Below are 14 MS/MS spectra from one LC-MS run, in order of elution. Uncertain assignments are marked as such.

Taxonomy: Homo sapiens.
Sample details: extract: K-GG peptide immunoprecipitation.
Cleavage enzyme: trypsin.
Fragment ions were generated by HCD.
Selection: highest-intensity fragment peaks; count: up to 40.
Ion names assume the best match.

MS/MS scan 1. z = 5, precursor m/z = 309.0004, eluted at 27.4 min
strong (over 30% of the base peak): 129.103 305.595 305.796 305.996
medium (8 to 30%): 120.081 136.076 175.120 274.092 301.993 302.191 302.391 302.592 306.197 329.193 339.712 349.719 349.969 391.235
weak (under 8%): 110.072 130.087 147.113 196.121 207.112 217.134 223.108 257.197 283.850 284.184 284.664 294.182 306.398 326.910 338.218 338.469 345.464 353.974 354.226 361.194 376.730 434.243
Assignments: [(147.113, "y1+ +K"), (294.182, "y2+ +F"), (391.235, "y3+ +P"), (196.121, "y3++"), (257.197, "b2+ +KK"), (129.103, "b2++"), (130.087, "y1-NH3+"), (305.595, "parent-NH3^5"), (120.081, "imm(F)"), (305.796, "parent-NH3^5 M+1"), (305.996, "parent-NH3^5 M+2"), (306.197, "parent-NH3^5 M+3")]
Likeliest peptide: KKKKFSFKKPFK (prob. 0.90)
PTMs: none
Mass error: +0.2 ppm
Share of listed intensity explained: 63%
Residues the ladder does not order: K3-K9

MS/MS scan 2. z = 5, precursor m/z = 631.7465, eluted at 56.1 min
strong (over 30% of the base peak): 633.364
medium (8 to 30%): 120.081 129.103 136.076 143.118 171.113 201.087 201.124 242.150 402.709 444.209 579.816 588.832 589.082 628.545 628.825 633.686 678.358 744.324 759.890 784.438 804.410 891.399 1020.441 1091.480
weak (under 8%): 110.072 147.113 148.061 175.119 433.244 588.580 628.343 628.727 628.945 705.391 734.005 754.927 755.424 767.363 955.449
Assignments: [(147.113, "y1+ +K"), (804.410, "y8+"), (402.709, "y8++"), (705.391, "y13++"), (754.927, "y14++ +V"), (628.825, "b10++"), (678.358, "b11++ +V"), (759.890, "b12++ +Y"), (784.438, "b19+++"), (129.103, "y1-H2O+"), (628.343, "parent-NH3^5"), (110.072, "imm(H)"), (136.076, "imm(Y)"), (628.545, "parent-NH3^5 M+1"), (755.424, "y14++ M+1")]
Likeliest peptide: RSRKESYSVYVYKVLKQVHPDTGISSK (prob. 0.90)
PTMs: none
Mass error: +0.8 ppm
Share of listed intensity explained: 32%
Residues the ladder does not order: R1-Y10, L15-H19, P20-S26

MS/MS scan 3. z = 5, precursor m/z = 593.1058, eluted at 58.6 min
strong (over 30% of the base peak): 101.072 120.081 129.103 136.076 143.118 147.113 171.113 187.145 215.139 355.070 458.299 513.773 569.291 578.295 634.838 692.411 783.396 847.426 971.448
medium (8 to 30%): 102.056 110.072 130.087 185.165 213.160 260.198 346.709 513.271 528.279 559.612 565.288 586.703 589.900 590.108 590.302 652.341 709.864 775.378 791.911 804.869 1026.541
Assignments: [(147.113, "y1+ +K"), (260.198, "y2+ +I"), (458.299, "y4+ +PT"), (692.411, "y6+ +PH"), (346.709, "y6++"), (1026.541, "y9+ +GYN"), (513.773, "y9++"), (578.295, "y10++ +E"), (634.838, "y11++ +I"), (709.864, "b12++"), (783.396, "b13++ +F"), (847.426, "b14++ +Q"), (565.288, "b14+++"), (129.103, "y1-H2O+"), (130.087, "y1-NH3+"), (569.291, "y10-H2O++"), (187.145, "internal TI-CO"), (215.139, "internal TI"), (101.072, "imm(Q)"), (102.056, "imm(E)"), (110.072, "imm(H)"), (120.081, "imm(F)"), (136.076, "imm(Y)")]
Likeliest peptide: KVEKIDDFKAEDFQIEGYNPHPTIK (prob. 0.90)
PTMs: none
Mass error: +0.2 ppm
Share of listed intensity explained: 67%
Residues the ladder does not order: K1-D12, G17-N19, P20-H21, P22-T23

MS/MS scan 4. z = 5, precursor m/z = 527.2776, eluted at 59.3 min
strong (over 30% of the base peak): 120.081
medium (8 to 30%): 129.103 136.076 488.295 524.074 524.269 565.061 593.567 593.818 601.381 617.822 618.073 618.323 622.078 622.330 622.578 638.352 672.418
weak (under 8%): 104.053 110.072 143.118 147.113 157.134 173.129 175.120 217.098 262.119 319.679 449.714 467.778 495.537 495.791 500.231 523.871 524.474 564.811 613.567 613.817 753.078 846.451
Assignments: [(175.120, "y1+ +R"), (488.295, "y4+ +GQK"), (601.381, "y5+ +I"), (672.418, "y6+ +A"), (467.778, "y8++ +YV"), (262.119, "b2+ +FN"), (523.871, "parent-NH3^5"), (120.081, "imm(F)"), (136.076, "imm(Y)"), (524.074, "parent-NH3^5 M+1")]
Likeliest peptide: FNDGSDEKKKLYC(cam)IYVAIGQKR (prob. 0.90)
PTMs: carbamidomethylation on C13
Mass error: +1.4 ppm
Share of listed intensity explained: 41%
Residues the ladder does not order: F1-N2, D3-I14, Y15-V16, G19-K21

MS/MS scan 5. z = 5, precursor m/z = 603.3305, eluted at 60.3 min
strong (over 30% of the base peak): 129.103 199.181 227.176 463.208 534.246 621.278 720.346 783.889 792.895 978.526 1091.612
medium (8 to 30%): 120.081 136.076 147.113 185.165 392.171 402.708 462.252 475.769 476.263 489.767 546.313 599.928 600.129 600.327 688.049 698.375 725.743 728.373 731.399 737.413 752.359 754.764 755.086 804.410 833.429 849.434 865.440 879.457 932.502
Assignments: [(147.113, "y1+ +K"), (804.410, "y8+"), (402.708, "y8++"), (546.313, "y15+++"), (688.049, "y18+++ +YVY"), (725.743, "y19+++ +I"), (129.103, "y1-H2O+"), (978.526, "b16-NH3++"), (599.928, "parent-NH3^5"), (136.076, "imm(Y)"), (600.129, "parent-NH3^5 M+1"), (600.327, "parent-NH3^5 M+2")]
Likeliest peptide: SRKESYSIYVYKVLKQVHPDTGISSK (prob. 0.60)

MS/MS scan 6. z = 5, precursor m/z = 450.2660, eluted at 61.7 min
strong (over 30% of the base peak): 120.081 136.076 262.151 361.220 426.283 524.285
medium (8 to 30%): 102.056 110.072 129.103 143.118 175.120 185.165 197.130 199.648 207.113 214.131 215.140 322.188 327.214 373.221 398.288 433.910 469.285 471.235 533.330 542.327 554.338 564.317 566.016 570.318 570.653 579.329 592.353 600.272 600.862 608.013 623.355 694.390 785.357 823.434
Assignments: [(175.120, "y1+ +R"), (262.151, "y2+ +S"), (361.220, "y3+ +V"), (524.285, "y4+ +Y"), (623.355, "y5+ +V"), (694.390, "y6+ +A"), (823.434, "y7+ +E"), (570.318, "y14+++"), (608.013, "y15+++ +L"), (214.131, "b2+ +GR"), (327.214, "b3+ +L"), (426.283, "b4+ +V"), (592.353, "b10++"), (542.327, "b14+++"), (398.288, "a4+"), (102.056, "imm(E)"), (136.076, "imm(Y)"), (570.653, "y14+++ M+1")]
Likeliest peptide: GRLVLYDRPLKIEAVYVSR (prob. 0.99)
PTMs: none
Mass error: +1.6 ppm
Share of listed intensity explained: 54%
Residues the ladder does not order: G1-R2, Y6-L10, K11-I12

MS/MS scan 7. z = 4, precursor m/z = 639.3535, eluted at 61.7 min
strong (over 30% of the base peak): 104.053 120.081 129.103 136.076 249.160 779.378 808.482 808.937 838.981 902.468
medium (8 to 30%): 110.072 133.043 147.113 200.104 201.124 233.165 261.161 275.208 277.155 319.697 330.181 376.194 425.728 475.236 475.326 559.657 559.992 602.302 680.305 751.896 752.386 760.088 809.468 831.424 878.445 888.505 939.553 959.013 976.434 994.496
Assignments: [(147.113, "y1+ +K"), (275.208, "y2+ +K"), (475.326, "y4+ +SI"), (319.697, "y5++ +Y"), (838.981, "y15++"), (559.657, "y15+++"), (888.505, "y16++ +V"), (760.088, "y20+++"), (277.155, "b2+ +YL"), (680.305, "b5+ +C(cam)DK"), (779.378, "b6+ +V"), (878.445, "b7+ +V"), (751.896, "b13++"), (902.468, "b16++ +IMG"), (959.013, "b17++ +I"), (129.103, "y1-H2O+"), (249.160, "a2+"), (201.124, "internal VT"), (104.053, "imm(M)"), (133.043, "imm(C(cam))"), (136.076, "imm(Y)"), (559.992, "y15+++ M+1")]
Likeliest peptide: YLC(cam)DKVVPGNRVTIMGIYSIKK (prob. 0.99)
PTMs: carbamidomethylation on C3
Mass error: +1.5 ppm
Share of listed intensity explained: 66%
Residues the ladder does not order: Y1-L2, C3-K5, P8-T13, I14-G16, S19-I20

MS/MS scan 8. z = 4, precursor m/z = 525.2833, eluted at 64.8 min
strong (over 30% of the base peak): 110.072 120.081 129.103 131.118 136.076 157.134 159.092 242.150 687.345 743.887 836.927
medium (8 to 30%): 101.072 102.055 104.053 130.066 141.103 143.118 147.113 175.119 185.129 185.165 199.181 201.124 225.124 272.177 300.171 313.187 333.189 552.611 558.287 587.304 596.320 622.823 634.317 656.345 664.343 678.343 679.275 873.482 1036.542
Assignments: [(175.119, "y1+ +R"), (873.482, "y7+"), (1036.542, "y8+ +Y"), (587.304, "y9++ +H"), (622.823, "y10++ +A"), (687.345, "y11++ +E"), (743.887, "y12++ +L"), (836.927, "y13++ +W"), (558.287, "y13+++"), (242.150, "b2+ +LQ"), (313.187, "b3+ +A"), (678.343, "y11-H2O++"), (225.124, "b2-NH3+"), (157.134, "internal AL-CO"), (185.129, "internal AL"), (272.177, "internal LW-CO"), (300.171, "internal LW"), (101.072, "imm(Q)"), (102.055, "imm(E)"), (110.072, "imm(H)"), (136.076, "imm(Y)"), (159.092, "imm(W)")]
Likeliest peptide: LQALWLEAHYQEAEKLR (prob. 0.99)
PTMs: none
Mass error: +1.6 ppm
Share of listed intensity explained: 66%
Residues the ladder does not order: L1-Q2, Q11-L16

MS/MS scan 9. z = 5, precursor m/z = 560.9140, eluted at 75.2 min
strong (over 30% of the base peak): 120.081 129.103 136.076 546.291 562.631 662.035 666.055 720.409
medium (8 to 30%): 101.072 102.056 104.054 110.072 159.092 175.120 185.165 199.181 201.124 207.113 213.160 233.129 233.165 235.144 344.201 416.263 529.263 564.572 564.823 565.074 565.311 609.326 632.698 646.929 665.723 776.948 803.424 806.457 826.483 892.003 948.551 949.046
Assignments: [(175.120, "y1+ +R"), (416.263, "y3+ +QI"), (806.457, "y6+ +YNI"), (720.409, "y11++"), (776.948, "y12++ +L"), (826.483, "y13++ +V"), (892.003, "y14++ +M"), (948.551, "y15++ +L"), (632.698, "y15+++"), (665.723, "y16+++ +V"), (546.291, "b5+"), (529.263, "b5-NH3+"), (344.201, "internal VLM"), (101.072, "imm(Q)"), (104.054, "imm(M)"), (136.076, "imm(Y)"), (666.055, "y16+++ M+1"), (949.046, "y15++ M+1")]
Likeliest peptide: KTTTNPYVLMVLYKDKVYNIQIR (prob. 0.90)
PTMs: none
Mass error: -0.7 ppm
Share of listed intensity explained: 46%
Residues the ladder does not order: K1-N5, P6-Y7, Y13-V17, Y18-I20, Q21-I22

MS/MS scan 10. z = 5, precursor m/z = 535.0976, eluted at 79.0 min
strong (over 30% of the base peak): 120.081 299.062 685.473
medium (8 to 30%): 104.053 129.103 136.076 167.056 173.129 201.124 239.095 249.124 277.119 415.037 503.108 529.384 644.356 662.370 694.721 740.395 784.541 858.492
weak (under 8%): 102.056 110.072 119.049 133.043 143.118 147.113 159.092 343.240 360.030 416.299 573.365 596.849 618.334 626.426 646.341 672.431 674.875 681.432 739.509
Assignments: [(147.113, "y1+ +K"), (416.299, "y3+ +LR"), (529.384, "y4+ +L"), (685.473, "y6+ +GV"), (343.240, "y6++"), (784.541, "y7+ +V"), (596.849, "y10++ +FC(cam)T"), (662.370, "y11++ +M"), (694.721, "y18+++"), (277.119, "b2+ +FE"), (618.334, "b11++"), (674.875, "b12++ +I"), (740.395, "b13++ +M"), (129.103, "y1-H2O+"), (249.124, "a2+"), (173.129, "internal SI-CO"), (201.124, "internal SI"), (646.341, "internal PRPHAS"), (102.056, "imm(E)"), (104.053, "imm(M)"), (110.072, "imm(H)"), (120.081, "imm(F)"), (133.043, "imm(C(cam))")]
Likeliest peptide: FESILPRPHASIMFC(cam)TVGVLLRK (prob. 0.90)
PTMs: carbamidomethylation on C15
Mass error: +0.5 ppm
Share of listed intensity explained: 63%
Residues the ladder does not order: F1-E2, S3-L5, P6-S11, F14-T16, G18-V19, L21-R22

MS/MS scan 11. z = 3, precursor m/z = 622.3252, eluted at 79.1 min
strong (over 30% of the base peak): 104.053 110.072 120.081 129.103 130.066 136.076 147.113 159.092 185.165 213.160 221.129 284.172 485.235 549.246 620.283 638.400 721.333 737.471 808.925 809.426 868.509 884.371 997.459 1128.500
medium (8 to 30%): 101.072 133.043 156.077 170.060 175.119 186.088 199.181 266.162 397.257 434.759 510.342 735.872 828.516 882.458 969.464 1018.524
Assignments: [(147.113, "y1+ +K"), (284.172, "y2+ +H"), (397.257, "y3+ +L"), (510.342, "y4+ +L"), (638.400, "y5+ +Q"), (737.471, "y6+ +V"), (868.509, "y7+ +M"), (434.759, "y7++"), (808.925, "y13++"), (882.458, "y14++ +F"), (884.371, "b7+"), (997.459, "b8+ +L"), (1128.500, "b9+ +M"), (129.103, "y1-H2O+"), (266.162, "y2-H2O+"), (221.129, "a2+"), (969.464, "a8+"), (101.072, "imm(Q)"), (104.053, "imm(M)"), (110.072, "imm(H)"), (120.081, "imm(F)"), (133.043, "imm(C(cam))"), (809.426, "y13++ M+1")]
Likeliest peptide: TFDRFC(cam)GLMVQLLHK (prob. 0.99)
PTMs: carbamidomethylation on C6
Mass error: +2.7 ppm
Share of listed intensity explained: 60%
Residues the ladder does not order: D3-G7

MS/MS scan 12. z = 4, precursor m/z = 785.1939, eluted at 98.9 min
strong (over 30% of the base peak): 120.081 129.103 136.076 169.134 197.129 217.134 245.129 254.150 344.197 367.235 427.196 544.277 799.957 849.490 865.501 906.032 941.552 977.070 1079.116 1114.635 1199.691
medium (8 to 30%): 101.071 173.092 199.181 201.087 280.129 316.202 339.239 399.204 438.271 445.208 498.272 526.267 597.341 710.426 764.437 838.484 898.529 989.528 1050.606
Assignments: [(764.437, "y13++"), (799.957, "y14++ +A"), (849.490, "y15++ +V"), (906.032, "y16++ +I"), (941.552, "y17++ +A"), (977.070, "y18++ +A"), (1050.606, "y19++ +F"), (1079.116, "y20++ +G"), (1114.635, "y21++ +A"), (1199.691, "y23++ +GI"), (865.501, "y25+++ +PV"), (898.529, "y26+++ +V"), (201.087, "b2+ +EA"), (445.208, "b4+ +PF"), (544.277, "b5+ +V"), (129.103, "y1-H2O+"), (344.197, "y3-H2O+"), (280.129, "b3-H2O+"), (427.196, "b4-H2O+"), (526.267, "b5-H2O+"), (173.092, "a2+"), (169.134, "internal VP-CO"), (197.129, "internal VP"), (217.134, "internal PF-CO"), (245.129, "internal PF"), (254.150, "internal PVG"), (367.235, "internal PVGI"), (438.271, "internal PVGIA"), (597.341, "internal PFVPVG"), (120.081, "imm(F)"), (136.076, "imm(Y)")]
Likeliest peptide: EAPFVPVGIAGFAAIVAYGLYKLKSRGNTK (prob. 0.90)
PTMs: none
Mass error: +0.9 ppm
Share of listed intensity explained: 87%
Residues the ladder does not order: E1-A2, P3-F4, P6-V7, G8-I9, Y18-K30

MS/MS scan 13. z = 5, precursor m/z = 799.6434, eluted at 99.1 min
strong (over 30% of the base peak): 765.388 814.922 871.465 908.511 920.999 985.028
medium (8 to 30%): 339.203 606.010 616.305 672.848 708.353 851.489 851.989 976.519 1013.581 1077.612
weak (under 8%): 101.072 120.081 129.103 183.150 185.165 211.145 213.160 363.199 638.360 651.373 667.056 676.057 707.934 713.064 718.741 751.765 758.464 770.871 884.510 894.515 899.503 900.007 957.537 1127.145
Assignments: [(363.199, "y3+ +STR"), (616.305, "y11++"), (672.848, "y12++ +I"), (765.388, "y14++ +NA"), (814.922, "y15++ +V"), (871.465, "y16++ +L"), (920.999, "y17++ +V"), (985.028, "y18++ +Q"), (213.160, "b2+ +IV"), (707.934, "b12++"), (758.464, "b13++ +T"), (851.489, "b15++ +GE"), (908.511, "b16++ +N"), (606.010, "b16+++"), (638.360, "b17+++ +P"), (1013.581, "b18++ +L"), (676.057, "b18+++"), (1077.612, "b19++ +Q"), (718.741, "b19+++"), (1127.145, "b20++ +V"), (751.765, "b20+++"), (976.519, "y18-NH3++"), (899.503, "b16-H2O++"), (185.165, "a2+"), (183.150, "internal PL-CO"), (211.145, "internal PL"), (339.203, "internal PLQ"), (101.072, "imm(Q)"), (120.081, "imm(F)"), (851.989, "b15++ M+1"), (900.007, "b16-H2O++ M+1")]
Likeliest peptide: IVKHAFEIIHLLTGENPLQVLVNAIINSGPREDSTR (prob. 0.90)
PTMs: none
Mass error: +0.2 ppm
Share of listed intensity explained: 93%
Residues the ladder does not order: I1-V2, K3-L12, G14-E15, N23-A24, I26-D33, S34-R36

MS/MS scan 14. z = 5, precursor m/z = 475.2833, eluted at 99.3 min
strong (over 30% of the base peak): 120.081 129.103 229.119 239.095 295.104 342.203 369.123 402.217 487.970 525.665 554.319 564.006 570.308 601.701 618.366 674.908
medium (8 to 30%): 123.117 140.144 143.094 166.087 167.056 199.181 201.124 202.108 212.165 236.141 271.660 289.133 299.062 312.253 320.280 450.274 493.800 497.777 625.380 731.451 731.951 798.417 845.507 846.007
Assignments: [(497.777, "y8++"), (554.319, "y9++ +L"), (618.366, "y10++ +K"), (674.908, "y11++ +I"), (450.274, "y11+++"), (731.451, "y12++ +L"), (487.970, "y12+++"), (525.665, "y13+++ +L"), (845.507, "y14++ +D"), (564.006, "y14+++"), (601.701, "y15+++ +L"), (625.380, "y16+++ +A"), (289.133, "b2+ +C(cam)K"), (402.217, "b3+ +I"), (570.308, "b5+ +PA"), (342.203, "b6++ +L"), (798.417, "b7+ +D"), (201.124, "internal LD-CO"), (229.119, "internal LD"), (120.081, "imm(F)"), (731.951, "y12++ M+1"), (846.007, "y14++ M+1")]
Likeliest peptide: C(cam)KIPALDLLIKLLQTFRSSR (prob. 0.99)
PTMs: carbamidomethylation on C1
Mass error: +1.2 ppm
Share of listed intensity explained: 70%
Residues the ladder does not order: C1-K2, L13-R20